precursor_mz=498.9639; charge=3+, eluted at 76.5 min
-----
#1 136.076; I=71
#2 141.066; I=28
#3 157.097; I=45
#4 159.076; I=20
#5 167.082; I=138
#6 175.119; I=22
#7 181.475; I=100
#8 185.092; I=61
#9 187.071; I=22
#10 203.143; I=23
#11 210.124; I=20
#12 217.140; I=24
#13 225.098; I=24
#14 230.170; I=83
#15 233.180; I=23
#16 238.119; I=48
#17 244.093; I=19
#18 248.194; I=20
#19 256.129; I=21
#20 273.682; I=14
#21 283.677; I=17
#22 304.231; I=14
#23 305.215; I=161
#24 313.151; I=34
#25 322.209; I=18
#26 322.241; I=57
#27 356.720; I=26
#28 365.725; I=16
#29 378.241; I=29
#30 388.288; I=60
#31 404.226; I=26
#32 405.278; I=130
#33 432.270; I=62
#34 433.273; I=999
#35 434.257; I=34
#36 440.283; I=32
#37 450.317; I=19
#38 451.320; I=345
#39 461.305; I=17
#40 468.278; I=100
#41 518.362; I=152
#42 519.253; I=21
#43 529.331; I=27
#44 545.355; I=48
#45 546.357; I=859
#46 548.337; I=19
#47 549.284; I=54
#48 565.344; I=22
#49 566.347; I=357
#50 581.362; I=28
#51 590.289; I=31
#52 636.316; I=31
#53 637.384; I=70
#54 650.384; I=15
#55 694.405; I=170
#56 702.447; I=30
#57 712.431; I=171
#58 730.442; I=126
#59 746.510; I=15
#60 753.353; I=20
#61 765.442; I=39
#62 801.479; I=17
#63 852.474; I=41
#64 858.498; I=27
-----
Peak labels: 451.320 [y1 +K[+304.2071]]; 566.347 [y2 +D]; 283.677 [y2^2]; 637.384 [y3 +A]; 694.405 [y4 +G]; 765.442 [y5 +A]; 852.474 [y6 +S]; 433.273 [b1 +[+304.2071]-Q]; 546.357 [b2 +L]; 730.442 [b4 +PS]; 801.479 [b5 +A]; 858.498 [b6 +G]; 548.337 [y2-H2O]; 529.331 [b2-NH3]; 712.431 [b4-H2O]; 405.278 [a1]; 518.362 [a2]; 702.447 [a4]; 141.066 [internal-SA-H2O]; 157.097 [internal-PS-CO]; 159.076 [internal-SA]; 167.082 [internal-PS-H2O]; 185.092 [internal-PS]; 187.071 [internal-AD]; 238.119 [internal-PSA-H2O]; 244.093 [internal-GAD]; 256.129 [internal-PSA]; 313.151 [internal-PSAG]; 305.215 [whole tag]
Top hit: [+304.2071]-QLPSAGADK[+304.2071]
Posterior probability: 99%
Modifications: a TMTpro tag on the N-terminus and a TMTpro tag on K9; Monoisotopic mass: 1493.8699 Da; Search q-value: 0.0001; Protein: Alpha-endosulfine (Ensa, P60840); Organism: Mus musculus

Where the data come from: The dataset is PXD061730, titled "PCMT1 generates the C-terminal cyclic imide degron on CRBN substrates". Species listed for the study: Homo sapiens and Mus musculus. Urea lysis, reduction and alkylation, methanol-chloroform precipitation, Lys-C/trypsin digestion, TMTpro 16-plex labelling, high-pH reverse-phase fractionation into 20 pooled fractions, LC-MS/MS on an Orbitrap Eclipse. The proteins were cleaved with trypsin. MS2 spectra: HCD, acquired on Orbitrap Eclipse.